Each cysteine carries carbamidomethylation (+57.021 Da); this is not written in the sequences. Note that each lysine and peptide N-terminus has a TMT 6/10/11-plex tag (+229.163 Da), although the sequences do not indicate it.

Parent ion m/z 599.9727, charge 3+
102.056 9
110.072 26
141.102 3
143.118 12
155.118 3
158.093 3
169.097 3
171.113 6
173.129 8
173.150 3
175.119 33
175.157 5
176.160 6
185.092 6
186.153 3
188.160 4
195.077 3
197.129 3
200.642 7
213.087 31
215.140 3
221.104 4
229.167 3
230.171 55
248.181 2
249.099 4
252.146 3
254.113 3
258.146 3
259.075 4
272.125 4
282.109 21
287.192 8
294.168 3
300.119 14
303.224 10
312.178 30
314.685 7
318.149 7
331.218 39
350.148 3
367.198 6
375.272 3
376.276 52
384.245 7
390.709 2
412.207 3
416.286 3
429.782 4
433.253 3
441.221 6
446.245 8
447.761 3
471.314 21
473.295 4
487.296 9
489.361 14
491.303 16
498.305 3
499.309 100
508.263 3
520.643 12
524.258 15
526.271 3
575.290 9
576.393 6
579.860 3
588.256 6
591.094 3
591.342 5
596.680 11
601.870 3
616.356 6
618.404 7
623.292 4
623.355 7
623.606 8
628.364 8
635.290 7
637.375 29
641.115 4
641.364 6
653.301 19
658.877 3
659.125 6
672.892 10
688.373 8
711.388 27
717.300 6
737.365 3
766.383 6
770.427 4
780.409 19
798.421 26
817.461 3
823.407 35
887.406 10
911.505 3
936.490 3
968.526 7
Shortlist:
  TPAPDSLGLEM(+15.99)EHR | 0.99
PTMs: oxidation on M11
Molecular formula: C73[13C]4H125N20[15N]O26S
Backbone bonds with an ion: 11 of 13
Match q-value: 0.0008
Precursor neutral mass: 1796.896 Da
Order not fixed by the main ion series: P2-A3, P4-D5
Assignments: {"175.12": "y1", "312.18": "y2", "441.22": "y3", "588.26": "y4", "717.30": "y5", "887.41": "y7", "331.22": "b1", "499.31": "b3", "711.39": "b5", "798.42": "b6", "911.51": "b7", "968.53": "b8", "158.09": "y1-NH3", "294.17": "y2-H2O", "524.26": "y4-CH4SO", "653.30": "y5-CH4SO", "350.15": "y5-H2O^2", "766.38": "y6-CH4SO", "823.41": "y7-CH4SO", "936.49": "y8-CH4SO", "780.41": "b6-H2O", "303.22": "a1", "471.31": "a3", "770.43": "a6", "258.15": "internal SLG", "282.11": "internal PDS-H2O", "300.12": "internal PDS", "102.06": "E immonium", "110.07": "H immonium", "230.17": "cleaved tag"}

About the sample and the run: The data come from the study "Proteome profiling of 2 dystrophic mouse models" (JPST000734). The sample under study is from Mus musculus. Sample conditions: strain: C57BL/6 background; material: tibialis anterior muscle; health: mixed: healthy and Duchenne muscular dystrophy models; time: 16 weeks of age; multiplexed genotypes: wild type, mdx, mdx52 (3 mice each); fraction: IEF fraction 56. Proteins were proteolysed with trypsin. Instrument used: Q Exactive. Fragmentation used: HCD.